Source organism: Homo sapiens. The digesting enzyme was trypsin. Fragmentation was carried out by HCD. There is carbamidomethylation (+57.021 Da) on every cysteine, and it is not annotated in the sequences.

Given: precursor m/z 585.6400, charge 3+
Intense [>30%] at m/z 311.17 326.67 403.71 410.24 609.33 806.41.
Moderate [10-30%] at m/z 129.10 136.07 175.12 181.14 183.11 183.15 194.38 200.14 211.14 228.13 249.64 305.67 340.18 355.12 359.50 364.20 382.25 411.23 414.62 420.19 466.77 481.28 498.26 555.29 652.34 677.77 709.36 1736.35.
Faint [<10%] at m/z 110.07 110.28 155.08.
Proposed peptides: {"PAAAVAQPLEPGPGPPER isolated at M+1": "90%"}
Molecular formula: C78H124N22O24
Monoisotopic mass: 1752.9159 Da
Share of listed intensity explained: 71%
Species: Homo sapiens
Stretches of unproven order: P1-A4, P8-E10, P15-E17
Explained peaks:
y1: 175.12
y4: 498.26
y4^2+: 249.64
y5: 555.29
y6: 652.34
y6^2+: 326.67
y7: 709.36
y8: 806.41
y8^2+: 403.71
b4: 311.17
b5: 410.24
b6: 481.28
b7: 609.33
a5: 382.25
int. PG: 155.08
int. PL-CO: 183.15
int. PL: 211.14
int. PLE: 340.18